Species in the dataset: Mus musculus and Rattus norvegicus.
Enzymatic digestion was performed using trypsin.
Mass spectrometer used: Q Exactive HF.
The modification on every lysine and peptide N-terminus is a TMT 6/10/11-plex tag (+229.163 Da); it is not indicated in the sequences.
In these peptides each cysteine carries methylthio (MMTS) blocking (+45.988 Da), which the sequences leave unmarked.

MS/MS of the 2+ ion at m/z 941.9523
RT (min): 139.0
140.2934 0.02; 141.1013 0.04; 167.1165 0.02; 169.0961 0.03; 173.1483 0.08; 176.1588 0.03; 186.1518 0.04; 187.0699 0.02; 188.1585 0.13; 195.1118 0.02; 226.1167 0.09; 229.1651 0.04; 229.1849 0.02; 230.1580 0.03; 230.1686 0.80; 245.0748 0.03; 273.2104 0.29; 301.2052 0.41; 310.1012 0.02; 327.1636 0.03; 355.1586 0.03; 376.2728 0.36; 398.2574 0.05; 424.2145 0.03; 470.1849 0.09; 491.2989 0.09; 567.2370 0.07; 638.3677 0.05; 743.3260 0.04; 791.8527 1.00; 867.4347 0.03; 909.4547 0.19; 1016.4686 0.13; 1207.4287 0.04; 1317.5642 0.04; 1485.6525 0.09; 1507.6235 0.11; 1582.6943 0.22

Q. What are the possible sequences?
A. APPAGEDTCQFDK
Certainty: 99%

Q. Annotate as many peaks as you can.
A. 376.2728 y(1), 491.2989 y(2), 638.3677 y(3), 1016.4686 y(6), 1317.5642 y(9), 1485.6525 y(11), 743.3260 y(11)++, 1582.6943 y(12), 791.8527 y(12)++, 301.2052 b(1), 398.2574 b(2), 867.4347 b(7), 1507.6235 b(12), 273.2104 a(1), 141.1013 internal-PA-CO, 167.1165 internal-PP-CO, 169.0961 internal-PA, 187.0699 internal-GE, 195.1118 internal-PP, 226.1167 internal-PAG, 245.0748 internal-ED, 355.1586 internal-PAGE, 470.1849 internal-PAGED, 567.2370 internal-PPAGED, 230.1686 whole tag

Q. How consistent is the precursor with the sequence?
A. m/z (calc) = 941.9576; error = -5.6 ppm.

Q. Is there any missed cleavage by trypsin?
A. No missed sites.

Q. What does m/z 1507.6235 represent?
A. The peak at m/z 1507.6235 comes from b(12), that is, the first 12 residues (APPAGEDTCQFD), charge 1+.

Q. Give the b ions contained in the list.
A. b1, b2, b7 and b12.